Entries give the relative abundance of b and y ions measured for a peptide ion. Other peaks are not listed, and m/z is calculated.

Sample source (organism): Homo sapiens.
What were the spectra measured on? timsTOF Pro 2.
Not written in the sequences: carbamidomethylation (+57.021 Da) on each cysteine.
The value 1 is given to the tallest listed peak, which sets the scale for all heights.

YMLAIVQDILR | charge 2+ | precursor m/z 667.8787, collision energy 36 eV
m/z: 295.111; intensity: 0.657; annotation: b2 | m/z: 401.287; intensity: 1.000; annotation: y3 | m/z: 408.195; intensity: 0.930; annotation: b3 | m/z: 479.232; intensity: 0.671; annotation: b4 | m/z: 516.314; intensity: 0.909; annotation: y4 | m/z: 644.373; intensity: 0.552; annotation: y5 | m/z: 743.441; intensity: 0.420; annotation: y6 | m/z: 856.525; intensity: 0.357; annotation: y7 |
m/z: 927.562; intensity: 0.979; annotation: y8 | m/z: 1040.646; intensity: 0.602; annotation: y9 | m/z: 1171.687; intensity: 0.531; annotation: y10

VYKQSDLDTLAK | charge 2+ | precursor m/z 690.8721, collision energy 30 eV
m/z: 218.150; intensity: 1.000; annotation: y2 | m/z: 432.282; intensity: 0.309; annotation: y4 | m/z: 519.293; intensity: 0.559; annotation: b4 | m/z: 547.309; intensity: 0.756; annotation: y5 | m/z: 660.393; intensity: 0.684; annotation: y6 | m/z: 775.420; intensity: 0.862; annotation: y7 | m/z: 834.436; intensity: 0.487; annotation: b7 | m/z: 862.452; intensity: 0.684; annotation: y8 |
m/z: 949.463; intensity: 0.480; annotation: b8 | m/z: 990.510; intensity: 0.559; annotation: y9 | m/z: 1118.605; intensity: 0.776; annotation: y10 | m/z: 1163.594; intensity: 0.717; annotation: b10

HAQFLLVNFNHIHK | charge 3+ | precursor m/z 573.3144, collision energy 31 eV
m/z: 299.161; intensity: 0.564; annotation: b5^2+ | m/z: 355.703; intensity: 0.471; annotation: b6^2+ | m/z: 397.256; intensity: 0.570; annotation: y3 | m/z: 398.217; intensity: 0.587; annotation: y6^2+ | m/z: 455.238; intensity: 0.727; annotation: y7^2+ | m/z: 484.230; intensity: 1.000; annotation: b4 | m/z: 504.772; intensity: 0.506; annotation: y8^2+ | m/z: 534.315; intensity: 0.180; annotation: y4 |
m/z: 597.314; intensity: 0.343; annotation: b5 | m/z: 648.358; intensity: 0.622; annotation: y5 | m/z: 661.344; intensity: 0.529; annotation: b11^2+ | m/z: 691.391; intensity: 0.622; annotation: y11^2+ | m/z: 710.398; intensity: 0.704; annotation: b6 | m/z: 786.415; intensity: 0.488; annotation: b13^2+ | m/z: 795.426; intensity: 0.518; annotation: y6 | m/z: 809.467; intensity: 0.355; annotation: b7 |
m/z: 909.469; intensity: 0.796; annotation: y7 | m/z: 923.510; intensity: 0.372; annotation: b8 | m/z: 1008.537; intensity: 0.244; annotation: y8 | m/z: 1121.621; intensity: 0.273; annotation: y9

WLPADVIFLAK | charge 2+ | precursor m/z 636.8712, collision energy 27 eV
m/z: 300.171; intensity: 0.779; annotation: b2 | m/z: 397.223; intensity: 0.764; annotation: b3 | m/z: 478.302; intensity: 0.436; annotation: y4 | m/z: 591.386; intensity: 0.523; annotation: y5 | m/z: 690.455; intensity: 0.564; annotation: y6 | m/z: 805.482; intensity: 0.744; annotation: y7 | m/z: 876.519; intensity: 0.426; annotation: y8 | m/z: 973.572; intensity: 1.000; annotation: y9 |
m/z: 1086.656; intensity: 0.359; annotation: y10

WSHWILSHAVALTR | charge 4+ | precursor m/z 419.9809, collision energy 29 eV
m/z: 276.167; intensity: 0.461; annotation: y2 | m/z: 389.251; intensity: 0.368; annotation: y3 | m/z: 411.178; intensity: 0.321; annotation: b3 | m/z: 412.216; intensity: 0.570; annotation: b6^2+ | m/z: 427.746; intensity: 0.093; annotation: y8^2+ | m/z: 460.288; intensity: 0.637; annotation: y4 | m/z: 540.830; intensity: 0.565; annotation: y10^2+ | m/z: 559.356; intensity: 0.575; annotation: y5 |
m/z: 597.257; intensity: 0.290; annotation: b4 | m/z: 630.393; intensity: 1.000; annotation: y6 | m/z: 710.341; intensity: 0.301; annotation: b5 | m/z: 767.452; intensity: 0.560; annotation: y7 | m/z: 854.484; intensity: 0.404; annotation: y8 | m/z: 967.568; intensity: 0.679; annotation: y9 | m/z: 1080.652; intensity: 0.233; annotation: y10

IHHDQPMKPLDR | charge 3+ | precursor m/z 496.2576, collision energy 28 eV
m/z: 251.150; intensity: 0.589; annotation: b2 | m/z: 316.151; intensity: 0.403; annotation: b5^2+ | m/z: 403.230; intensity: 0.541; annotation: y3 | m/z: 428.739; intensity: 0.887; annotation: y7^2+ | m/z: 500.283; intensity: 0.774; annotation: y4 | m/z: 618.811; intensity: 1.000; annotation: y10^2+ | m/z: 628.378; intensity: 0.500; annotation: y5 | m/z: 631.295; intensity: 0.427; annotation: b5 |
m/z: 687.341; intensity: 0.476; annotation: y11^2+ | m/z: 759.418; intensity: 0.371; annotation: y6 | m/z: 856.471; intensity: 0.548; annotation: y7

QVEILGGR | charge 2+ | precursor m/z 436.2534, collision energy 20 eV
m/z: 289.162; intensity: 0.287; annotation: y3 | m/z: 402.246; intensity: 1.000; annotation: y4 | m/z: 515.330; intensity: 0.221; annotation: y5 | m/z: 644.373; intensity: 0.483; annotation: y6 | m/z: 697.388; intensity: 0.076; annotation: b7 | m/z: 743.441; intensity: 0.134; annotation: y7

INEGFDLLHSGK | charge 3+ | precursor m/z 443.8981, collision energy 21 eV
m/z: 228.134; intensity: 0.191; annotation: b2 | m/z: 291.166; intensity: 0.215; annotation: y3 | m/z: 327.700; intensity: 0.094; annotation: y6^2+ | m/z: 357.177; intensity: 0.229; annotation: b3 | m/z: 428.225; intensity: 0.228; annotation: y4 | m/z: 458.748; intensity: 0.308; annotation: y8^2+ | m/z: 487.259; intensity: 0.215; annotation: y9^2+ | m/z: 541.309; intensity: 0.209; annotation: y5 |
m/z: 551.780; intensity: 0.294; annotation: y10^2+ | m/z: 592.291; intensity: 0.117; annotation: b11^2+ | m/z: 608.801; intensity: 1.000; annotation: y11^2+ | m/z: 654.393; intensity: 0.080; annotation: y6 | m/z: 676.294; intensity: 0.172; annotation: b6 | m/z: 769.420; intensity: 0.371; annotation: y7 | m/z: 789.378; intensity: 0.140; annotation: b7 | m/z: 916.489; intensity: 0.265; annotation: y8 |
m/z: 973.510; intensity: 0.271; annotation: y9 | m/z: 1102.553; intensity: 0.182; annotation: y10

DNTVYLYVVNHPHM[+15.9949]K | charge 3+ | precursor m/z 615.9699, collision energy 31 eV
m/z: 430.193; intensity: 0.682; annotation: b4 | m/z: 528.260; intensity: 0.148; annotation: y4 | m/z: 570.785; intensity: 1.000; annotation: y9^2+ | m/z: 627.327; intensity: 0.926; annotation: y10^2+ | m/z: 665.319; intensity: 0.629; annotation: y5 | m/z: 708.858; intensity: 0.704; annotation: y11^2+ | m/z: 878.430; intensity: 0.133; annotation: y7 | m/z: 977.499; intensity: 0.281; annotation: y8 |
m/z: 1140.562; intensity: 0.585; annotation: y9

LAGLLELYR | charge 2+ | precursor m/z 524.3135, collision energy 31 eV
m/z: 338.182; intensity: 0.727; annotation: y2 | m/z: 355.234; intensity: 0.692; annotation: b4 | m/z: 451.266; intensity: 0.441; annotation: y3 | m/z: 580.309; intensity: 0.476; annotation: y4 | m/z: 693.393; intensity: 0.706; annotation: y5 | m/z: 806.477; intensity: 0.434; annotation: y6 | m/z: 863.499; intensity: 1.000; annotation: y7

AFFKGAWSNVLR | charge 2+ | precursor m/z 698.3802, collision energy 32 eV
m/z: 588.346; intensity: 0.593; annotation: y5 | m/z: 774.426; intensity: 0.267; annotation: y6 | m/z: 808.414; intensity: 0.250; annotation: b7 | m/z: 845.463; intensity: 0.459; annotation: y7 | m/z: 902.484; intensity: 1.000; annotation: y8 | m/z: 1030.579; intensity: 0.651; annotation: y9 | m/z: 1177.648; intensity: 0.192; annotation: y10